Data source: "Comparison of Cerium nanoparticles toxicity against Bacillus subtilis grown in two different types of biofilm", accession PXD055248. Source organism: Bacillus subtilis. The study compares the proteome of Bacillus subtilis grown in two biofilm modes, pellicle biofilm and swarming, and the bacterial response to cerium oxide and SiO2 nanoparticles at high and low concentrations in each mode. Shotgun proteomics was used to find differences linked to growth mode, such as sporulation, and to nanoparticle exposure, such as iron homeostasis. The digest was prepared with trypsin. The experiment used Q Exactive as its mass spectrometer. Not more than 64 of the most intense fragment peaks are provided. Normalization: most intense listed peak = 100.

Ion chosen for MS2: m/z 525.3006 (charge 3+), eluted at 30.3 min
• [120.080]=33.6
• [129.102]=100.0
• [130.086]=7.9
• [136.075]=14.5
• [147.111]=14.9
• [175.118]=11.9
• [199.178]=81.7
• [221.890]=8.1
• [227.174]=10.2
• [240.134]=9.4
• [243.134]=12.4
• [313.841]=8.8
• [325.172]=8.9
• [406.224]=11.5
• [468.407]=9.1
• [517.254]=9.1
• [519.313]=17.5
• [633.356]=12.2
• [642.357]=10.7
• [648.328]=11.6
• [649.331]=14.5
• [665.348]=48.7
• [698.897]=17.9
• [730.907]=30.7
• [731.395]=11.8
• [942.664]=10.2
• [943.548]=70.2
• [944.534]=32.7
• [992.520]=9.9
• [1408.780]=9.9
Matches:
  ILEM(ox)KPDVILASTK, probability 0.90
PTMs: oxidation on M4
Formula: C70H124N16O22S
Theoretical neutral mass: 1572.8797 Da
Mass error: +0.2 ppm
Matched intensity: 61%
Protein: Iron-uptake system-binding protein (feuA, P40409)
Residues: 111-124
Organism: Bacillus subtilis
Order not shown by the fragments: E3-K5, P6-I9, A11-T13
Peak labels: 129.102 y1-H2O, 130.086 y1-NH3, 147.111 y1, 199.178 a2, 227.174 b2, 243.134 internal LE, 406.224 y4, 519.313 y5, 665.348 y12-H2O++, 730.907 y13++, 943.548 y9